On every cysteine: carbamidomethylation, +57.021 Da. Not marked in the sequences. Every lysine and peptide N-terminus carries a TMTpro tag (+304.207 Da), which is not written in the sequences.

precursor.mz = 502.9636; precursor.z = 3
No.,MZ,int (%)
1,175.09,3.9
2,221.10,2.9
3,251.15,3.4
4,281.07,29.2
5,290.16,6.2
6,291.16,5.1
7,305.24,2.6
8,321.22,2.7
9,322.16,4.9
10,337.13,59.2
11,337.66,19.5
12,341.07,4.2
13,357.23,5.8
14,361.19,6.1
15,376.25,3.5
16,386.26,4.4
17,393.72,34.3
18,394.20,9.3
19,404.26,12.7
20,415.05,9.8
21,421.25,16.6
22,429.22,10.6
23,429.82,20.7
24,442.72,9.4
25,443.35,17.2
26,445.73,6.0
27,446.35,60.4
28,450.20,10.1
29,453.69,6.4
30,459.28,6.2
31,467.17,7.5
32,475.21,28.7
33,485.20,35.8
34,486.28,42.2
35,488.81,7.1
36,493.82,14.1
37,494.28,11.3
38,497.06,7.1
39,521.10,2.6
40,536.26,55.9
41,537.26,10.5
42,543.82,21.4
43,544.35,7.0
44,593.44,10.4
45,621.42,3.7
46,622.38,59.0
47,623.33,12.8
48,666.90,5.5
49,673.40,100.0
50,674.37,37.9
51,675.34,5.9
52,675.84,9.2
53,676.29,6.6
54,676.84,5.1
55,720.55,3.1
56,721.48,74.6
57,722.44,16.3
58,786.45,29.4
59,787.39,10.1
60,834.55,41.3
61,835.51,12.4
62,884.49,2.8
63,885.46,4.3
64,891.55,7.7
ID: VAFVLHDVFR
Estimated probability: 99%
Also possible: none close
Mods: only the fixed ones
Theoretical neutral mass: 1505.8679 Da
Error: +0.7 ppm
Matched intensity: 64%
Cleavages seen: 9 of 9
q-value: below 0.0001
Measured neutral mass: 1505.869 Da
Residues the ladder does not order: none
Fragment annotation: 673.40 y5 | 721.48 b4 | 337.13 y5^2 | 622.38 b3 | 536.26 y4 | 486.28 b6^2 | 834.55 b5 | 674.37 y5 13C | 393.72 y6^2 | 786.45 y6 | 475.21 b2 | 443.35 y7^2 | 421.25 y3 | 722.44 b4 13C | 623.33 b3 13C | 404.26 b1 | 835.51 b5 13C | 537.26 y4 13C | 593.44 b8^2 | 787.39 y6 13C | 666.90 b9^2 | 322.16 y2 | 885.46 y7 | 175.09 y1 | 376.25 a1 | 305.24 y2-17

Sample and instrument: The sample was taken from Streptomyces formicae. Recorded for this sample: material: whole-cell biomass; medium: SFM agar; time: 5 days growth. Digest: trypsin. Tandem mass spectra were obtained on Orbitrap Eclipse by means of CID fragmentation. Fragment m/z values are accurate only to about 0.5.